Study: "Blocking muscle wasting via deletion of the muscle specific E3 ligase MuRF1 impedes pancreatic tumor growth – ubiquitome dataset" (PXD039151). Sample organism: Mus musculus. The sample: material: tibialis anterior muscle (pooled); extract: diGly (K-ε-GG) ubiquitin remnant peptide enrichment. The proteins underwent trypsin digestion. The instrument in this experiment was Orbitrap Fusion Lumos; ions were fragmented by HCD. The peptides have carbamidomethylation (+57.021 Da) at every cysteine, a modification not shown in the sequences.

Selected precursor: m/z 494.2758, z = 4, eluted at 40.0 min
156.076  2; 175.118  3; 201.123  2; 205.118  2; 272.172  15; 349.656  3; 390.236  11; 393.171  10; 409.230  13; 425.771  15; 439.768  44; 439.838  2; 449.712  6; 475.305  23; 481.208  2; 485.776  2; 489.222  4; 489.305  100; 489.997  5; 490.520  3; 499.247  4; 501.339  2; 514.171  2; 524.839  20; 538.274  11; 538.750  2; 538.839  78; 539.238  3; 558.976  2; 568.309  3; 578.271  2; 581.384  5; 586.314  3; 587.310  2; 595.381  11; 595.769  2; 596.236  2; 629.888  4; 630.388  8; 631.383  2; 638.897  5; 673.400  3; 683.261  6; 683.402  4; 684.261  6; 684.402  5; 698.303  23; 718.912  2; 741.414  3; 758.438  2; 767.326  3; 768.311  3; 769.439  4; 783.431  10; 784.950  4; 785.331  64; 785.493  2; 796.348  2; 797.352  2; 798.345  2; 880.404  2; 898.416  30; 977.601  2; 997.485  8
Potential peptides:
* RRPGVGVGVVVLSCEHPR (secure)
Mass error: -0.0 ppm | Share of listed intensity explained: 76% | Cleavages seen: 10 of 17 | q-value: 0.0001 | From protein: Nucleotide triphosphate diphosphatase NUDT15 (Nudt15, Q8BG93) | Taxon: Mus musculus | Observed mass: 1973.074 Da
Fragment ions:
175.118	y(1)
201.123	internal LS
205.118	y(3)(2+)
272.172	y(2)
349.656	y(5)(2+)
390.236	b(8)(2+)
393.171	y(6)(2+)
409.230	y(3)
439.768	b(9)(2+)
449.712	y(7)(2+)
489.305	b(10)(2+)
499.247	y(8)(2+)
514.171	internal SCEH
538.274	y(4)
538.839	b(11)(2+)
568.309	b(16)(3+)
595.381	b(12)(2+)
629.888	b(13)-H2O(2+)
630.388	b(13)-NH3(2+)
638.897	b(13)(2+)
698.303	y(5)
718.912	b(14)(2+)
767.326	y(6)-H2O
768.311	y(6)-NH3
783.431	b(15)(2+)
785.331	y(6)
880.404	y(7)-H2O
898.416	y(7)
977.601	b(10)
997.485	y(8)
Probably mixed in: CLKAPILSDSSCK (3+), giving y(4) 481.208, y(5) 596.236, y(6) 683.261, y(7) 796.348